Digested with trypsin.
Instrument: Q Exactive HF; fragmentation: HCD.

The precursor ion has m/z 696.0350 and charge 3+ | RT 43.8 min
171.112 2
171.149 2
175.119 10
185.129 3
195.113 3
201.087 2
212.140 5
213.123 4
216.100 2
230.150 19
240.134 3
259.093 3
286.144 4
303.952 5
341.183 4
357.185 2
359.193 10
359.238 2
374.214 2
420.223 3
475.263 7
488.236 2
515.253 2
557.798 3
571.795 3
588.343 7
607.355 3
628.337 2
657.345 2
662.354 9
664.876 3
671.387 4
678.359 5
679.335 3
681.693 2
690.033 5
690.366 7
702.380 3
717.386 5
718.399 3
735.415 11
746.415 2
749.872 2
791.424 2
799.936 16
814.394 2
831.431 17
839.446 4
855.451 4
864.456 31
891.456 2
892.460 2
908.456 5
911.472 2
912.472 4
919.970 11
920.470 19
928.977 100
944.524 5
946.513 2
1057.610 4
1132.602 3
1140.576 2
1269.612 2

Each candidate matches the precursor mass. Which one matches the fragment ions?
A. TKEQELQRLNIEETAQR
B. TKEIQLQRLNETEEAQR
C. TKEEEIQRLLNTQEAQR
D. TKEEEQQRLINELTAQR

Candidate D. Ion matches (b and y): 8 for A, 7 for B, 10 for C and 22 for D.

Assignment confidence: 99%
Peak assignments: y1 at 175.12, y3 at 374.21, y4 at 475.26, y5 at 588.34, y6 at 717.39, y7 at 831.43, y8 at 944.52, y9 at 1057.61, y10^2 at 607.36, y11^2 at 671.39, y12^2 at 735.42, y13^2 at 799.94, y14^2 at 864.46, y15^2 at 928.98, y16^3 at 662.35, b2 at 230.15, b3 at 359.19, b4 at 488.24, b8^2 at 515.25, b9^2 at 571.80, b10^2 at 628.34, b12^2 at 749.87, b15^2 at 892.46, y3-NH3 at 357.19, y13-NH3^2 at 791.42, y14-H2O^2 at 855.45, y15-H2O^2 at 919.97, y15-NH3^2 at 920.47, b2-H2O at 212.14, b2-NH3 at 213.12, b3-H2O at 341.18, prec-H2O^3 at 690.03, prec-NH3^3 at 690.37, int(EE) at 259.09